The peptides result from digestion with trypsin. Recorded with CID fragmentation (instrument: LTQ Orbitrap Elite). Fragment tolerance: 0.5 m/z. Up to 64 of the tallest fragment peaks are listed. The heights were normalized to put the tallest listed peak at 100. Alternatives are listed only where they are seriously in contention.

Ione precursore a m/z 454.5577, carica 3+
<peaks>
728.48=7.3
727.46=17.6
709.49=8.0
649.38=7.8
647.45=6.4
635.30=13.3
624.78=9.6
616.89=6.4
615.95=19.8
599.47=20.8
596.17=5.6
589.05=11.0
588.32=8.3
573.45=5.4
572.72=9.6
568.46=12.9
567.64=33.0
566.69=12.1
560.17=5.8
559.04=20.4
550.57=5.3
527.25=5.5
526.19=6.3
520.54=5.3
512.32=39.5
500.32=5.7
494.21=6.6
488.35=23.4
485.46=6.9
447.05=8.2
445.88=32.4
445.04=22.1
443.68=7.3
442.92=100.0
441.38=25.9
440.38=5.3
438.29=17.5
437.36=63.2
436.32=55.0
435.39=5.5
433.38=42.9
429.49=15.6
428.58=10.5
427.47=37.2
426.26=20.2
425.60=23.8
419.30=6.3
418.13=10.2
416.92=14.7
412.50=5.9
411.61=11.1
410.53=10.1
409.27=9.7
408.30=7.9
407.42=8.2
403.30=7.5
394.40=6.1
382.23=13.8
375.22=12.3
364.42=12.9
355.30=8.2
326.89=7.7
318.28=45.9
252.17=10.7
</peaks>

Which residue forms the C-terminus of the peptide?
That is lysine (K).

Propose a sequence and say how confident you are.
INM(+15.99)IM(+15.99)QSAFFK (prob. 99%)

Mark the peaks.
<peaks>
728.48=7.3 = y6 M+1
727.46=17.6 = y6
709.49=8.0 = unknown
649.38=7.8 = unknown
647.45=6.4 = unknown
635.30=13.3 = b5
624.78=9.6 = y10 2+
616.89=6.4 = unknown
615.95=19.8 = unknown
599.47=20.8 = y5 or b10-H2O 2+
596.17=5.6 = unknown
589.05=11.0 = unknown
588.32=8.3 = unknown
573.45=5.4 = unknown
572.72=9.6 = unknown
568.46=12.9 = unknown
567.64=33.0 = y9 2+
566.69=12.1 = unknown
560.17=5.8 = unknown
559.04=20.4 = unknown
550.57=5.3 = unknown
527.25=5.5 = unknown
526.19=6.3 = unknown
520.54=5.3 = unknown
512.32=39.5 = y4
500.32=5.7 = unknown
494.21=6.6 = unknown
488.35=23.4 = b4
485.46=6.9 = unknown
447.05=8.2 = unknown
445.88=32.4 = unknown
445.04=22.1 = unknown
443.68=7.3 = unknown
442.92=100.0 = unknown
441.38=25.9 = y3
440.38=5.3 = unknown
438.29=17.5 = unknown
437.36=63.2 = unknown
436.32=55.0 = unknown
435.39=5.5 = unknown
433.38=42.9 = unknown
429.49=15.6 = unknown
428.58=10.5 = unknown
427.47=37.2 = unknown
426.26=20.2 = unknown
425.60=23.8 = unknown
419.30=6.3 = unknown
418.13=10.2 = unknown
416.92=14.7 = b7-H2O 2+
412.50=5.9 = unknown
411.61=11.1 = unknown
410.53=10.1 = unknown
409.27=9.7 = unknown
408.30=7.9 = unknown
407.42=8.2 = unknown
403.30=7.5 = unknown
394.40=6.1 = unknown
382.23=13.8 = b6 2+
375.22=12.3 = b3
364.42=12.9 = y6 2+
355.30=8.2 = unknown
326.89=7.7 = unknown
318.28=45.9 = b5 2+
252.17=10.7 = unknown
</peaks>

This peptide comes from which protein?
Pyruvate:ferredoxin oxidoreductase (pfo, A0AAX3GYE8), residues 557 to 567; it is shared, with other genes numbering 1.

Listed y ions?
y3, y4, y6, y9 and y10.